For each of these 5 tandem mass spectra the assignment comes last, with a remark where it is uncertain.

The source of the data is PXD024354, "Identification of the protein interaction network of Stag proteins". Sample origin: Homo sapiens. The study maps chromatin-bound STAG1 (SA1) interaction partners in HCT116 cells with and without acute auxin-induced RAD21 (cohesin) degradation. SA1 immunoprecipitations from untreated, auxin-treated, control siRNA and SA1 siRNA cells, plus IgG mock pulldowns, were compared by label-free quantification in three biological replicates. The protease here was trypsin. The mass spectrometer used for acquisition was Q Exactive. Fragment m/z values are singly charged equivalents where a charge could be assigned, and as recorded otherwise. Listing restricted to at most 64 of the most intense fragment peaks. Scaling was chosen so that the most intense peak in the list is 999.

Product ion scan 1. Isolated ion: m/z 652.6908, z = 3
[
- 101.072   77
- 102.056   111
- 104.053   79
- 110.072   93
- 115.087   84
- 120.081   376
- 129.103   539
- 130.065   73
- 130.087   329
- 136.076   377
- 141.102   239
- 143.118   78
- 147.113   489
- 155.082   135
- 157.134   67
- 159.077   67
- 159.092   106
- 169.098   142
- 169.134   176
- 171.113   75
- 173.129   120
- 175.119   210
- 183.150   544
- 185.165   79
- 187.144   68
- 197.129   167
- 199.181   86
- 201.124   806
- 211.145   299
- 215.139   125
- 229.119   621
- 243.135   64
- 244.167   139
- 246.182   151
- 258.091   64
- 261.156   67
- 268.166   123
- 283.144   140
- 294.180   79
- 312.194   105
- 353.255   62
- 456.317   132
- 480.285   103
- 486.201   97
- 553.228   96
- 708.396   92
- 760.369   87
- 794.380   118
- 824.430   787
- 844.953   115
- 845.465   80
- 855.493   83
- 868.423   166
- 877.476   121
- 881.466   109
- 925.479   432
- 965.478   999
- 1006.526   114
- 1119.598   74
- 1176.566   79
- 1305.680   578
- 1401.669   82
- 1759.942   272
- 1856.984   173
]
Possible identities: {"VPAGNWVLIEGVDQPIVK with a sodium ion in place of a proton (+21.982 Da) (unlocalised)": "90%"}
Ion assignments:
m/z 147.113: y1
m/z 246.182: y2
m/z 456.317: y4
m/z 877.476: y8
m/z 1006.526: y9
m/z 1119.598: y10
m/z 844.953: y15(2+)
m/z 1759.942: y16
m/z 1856.984: y17
m/z 197.129: b2
m/z 268.166: b3
m/z 129.103: y1-18
m/z 130.087: y1-17
m/z 169.134: a2
m/z 101.072: Q immonium
m/z 102.056: E immonium
m/z 159.092: W immonium

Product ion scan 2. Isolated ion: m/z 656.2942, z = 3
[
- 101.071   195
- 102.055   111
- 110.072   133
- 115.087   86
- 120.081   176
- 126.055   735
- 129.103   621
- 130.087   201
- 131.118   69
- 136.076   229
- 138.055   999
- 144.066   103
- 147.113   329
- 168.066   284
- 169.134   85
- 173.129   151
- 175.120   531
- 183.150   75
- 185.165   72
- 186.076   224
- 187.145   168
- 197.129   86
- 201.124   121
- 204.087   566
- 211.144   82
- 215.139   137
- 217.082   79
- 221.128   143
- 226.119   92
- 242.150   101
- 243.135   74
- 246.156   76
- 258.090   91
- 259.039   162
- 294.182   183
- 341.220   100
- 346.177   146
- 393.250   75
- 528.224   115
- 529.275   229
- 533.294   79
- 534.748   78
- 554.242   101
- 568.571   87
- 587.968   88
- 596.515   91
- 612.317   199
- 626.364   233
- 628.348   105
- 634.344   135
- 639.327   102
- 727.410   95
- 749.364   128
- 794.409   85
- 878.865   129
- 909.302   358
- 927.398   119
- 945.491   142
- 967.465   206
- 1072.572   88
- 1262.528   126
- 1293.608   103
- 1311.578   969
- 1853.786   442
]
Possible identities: {"IPC[Carbamidomethyl]DSPQSDPVDTPTSTK with a sodium ion in place of a proton (+21.982 Da) (unlocalised)": "40%"}
Ion assignments:
m/z 147.113: y1
m/z 533.294: y5
m/z 634.344: y6
m/z 749.364: y7
m/z 945.491: y9
m/z 878.865: y16(2+)
m/z 1853.786: y17
m/z 927.398: y17(2+)
m/z 211.144: b2
m/z 129.103: y1-18
m/z 130.087: y1-17
m/z 183.150: a2
m/z 101.071: Q immonium

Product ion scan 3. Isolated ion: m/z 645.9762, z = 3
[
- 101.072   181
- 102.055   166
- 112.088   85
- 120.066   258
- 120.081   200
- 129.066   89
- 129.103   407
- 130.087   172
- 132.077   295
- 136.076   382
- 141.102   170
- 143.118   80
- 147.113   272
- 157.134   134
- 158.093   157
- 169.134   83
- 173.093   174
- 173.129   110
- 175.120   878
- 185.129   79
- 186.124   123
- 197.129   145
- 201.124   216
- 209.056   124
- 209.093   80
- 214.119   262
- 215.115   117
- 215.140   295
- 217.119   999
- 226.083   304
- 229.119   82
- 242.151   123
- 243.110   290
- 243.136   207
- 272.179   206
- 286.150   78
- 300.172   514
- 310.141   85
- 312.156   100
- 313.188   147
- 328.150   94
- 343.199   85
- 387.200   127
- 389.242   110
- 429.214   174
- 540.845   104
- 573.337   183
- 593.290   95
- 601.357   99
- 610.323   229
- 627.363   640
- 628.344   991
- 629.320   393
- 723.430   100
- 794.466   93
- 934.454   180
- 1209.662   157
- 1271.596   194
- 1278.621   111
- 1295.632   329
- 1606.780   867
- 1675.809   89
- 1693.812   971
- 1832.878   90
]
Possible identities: {"NQSPVDQGATGASQGLLDR and a sodium ion in place of a proton (+21.982 Da), position not fixed by the fragments": "25%", "LSESAC[Carbamidomethyl]RFYSQQM[Oxidation]KGK": "5%"}
The evidence is split between these peptides.
Ion assignments for the leading candidate:
m/z 175.120: y1
m/z 573.337: y5
m/z 1606.780: y16
m/z 1693.812: y17
m/z 243.110: b2
m/z 158.093: y1-17
m/z 1675.809: y17-18
m/z 226.083: b2-17
m/z 215.115: a2
m/z 101.072: Q immonium
m/z 112.088: R-17 immonium

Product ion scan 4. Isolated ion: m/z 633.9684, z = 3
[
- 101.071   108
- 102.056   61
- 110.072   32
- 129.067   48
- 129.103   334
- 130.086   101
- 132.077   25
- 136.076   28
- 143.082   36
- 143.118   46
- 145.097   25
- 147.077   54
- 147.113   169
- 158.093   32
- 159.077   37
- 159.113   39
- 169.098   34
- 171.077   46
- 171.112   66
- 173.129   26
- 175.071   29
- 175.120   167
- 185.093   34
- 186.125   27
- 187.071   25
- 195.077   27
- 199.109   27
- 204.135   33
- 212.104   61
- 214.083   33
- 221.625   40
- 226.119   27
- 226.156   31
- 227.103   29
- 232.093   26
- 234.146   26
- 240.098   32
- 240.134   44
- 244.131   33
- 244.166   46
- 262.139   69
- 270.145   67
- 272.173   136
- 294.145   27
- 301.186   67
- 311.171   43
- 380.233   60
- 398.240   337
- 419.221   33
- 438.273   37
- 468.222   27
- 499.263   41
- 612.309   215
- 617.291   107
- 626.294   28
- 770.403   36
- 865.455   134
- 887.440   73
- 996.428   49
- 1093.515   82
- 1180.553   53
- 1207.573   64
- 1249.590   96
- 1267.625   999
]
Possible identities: {"LGTNQENQQPNQQPPGK plus a sodium ion in place of a proton (+21.982 Da), site not determined": "40%"}
Ion assignments:
m/z 147.113: y1
m/z 204.135: y2
m/z 301.186: y3
m/z 398.240: y4
m/z 865.455: y8
m/z 171.112: b2
m/z 129.103: y1-18
m/z 130.086: y1-17
m/z 186.125: y2-18
m/z 380.233: y4-18
m/z 143.118: a2
m/z 244.166: a3
m/z 101.071: Q immonium

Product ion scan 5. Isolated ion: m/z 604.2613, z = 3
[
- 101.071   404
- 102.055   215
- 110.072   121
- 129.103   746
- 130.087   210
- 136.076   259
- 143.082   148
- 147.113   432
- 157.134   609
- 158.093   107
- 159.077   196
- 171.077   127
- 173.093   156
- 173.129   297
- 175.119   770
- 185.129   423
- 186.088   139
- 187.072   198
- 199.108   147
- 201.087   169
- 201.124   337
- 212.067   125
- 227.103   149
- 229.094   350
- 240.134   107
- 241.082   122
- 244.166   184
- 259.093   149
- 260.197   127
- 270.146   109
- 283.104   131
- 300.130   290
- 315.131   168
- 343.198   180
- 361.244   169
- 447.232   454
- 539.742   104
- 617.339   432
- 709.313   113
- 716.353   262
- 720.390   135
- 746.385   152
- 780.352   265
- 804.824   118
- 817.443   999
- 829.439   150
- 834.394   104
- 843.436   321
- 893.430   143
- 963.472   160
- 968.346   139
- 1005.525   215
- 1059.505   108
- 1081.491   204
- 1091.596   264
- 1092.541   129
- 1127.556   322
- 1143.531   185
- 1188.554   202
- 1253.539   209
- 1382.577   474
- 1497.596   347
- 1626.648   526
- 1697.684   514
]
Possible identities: {"LAEDEGDSEPEAVGQSR plus a sodium ion in place of a proton (+21.982 Da), site not determined": "90%"}
Ion assignments:
m/z 175.119: y1
m/z 447.232: y4
m/z 617.339: y6
m/z 746.385: y7
m/z 843.436: y8
m/z 1081.491: y10
m/z 1253.539: y12
m/z 1382.577: y13
m/z 1497.596: y14
m/z 1626.648: y15
m/z 1697.684: y16
m/z 185.129: b2
m/z 968.346: b9
m/z 158.093: y1-17
m/z 804.824: y15-18(2+)
m/z 157.134: a2
m/z 101.071: Q immonium
m/z 102.055: E immonium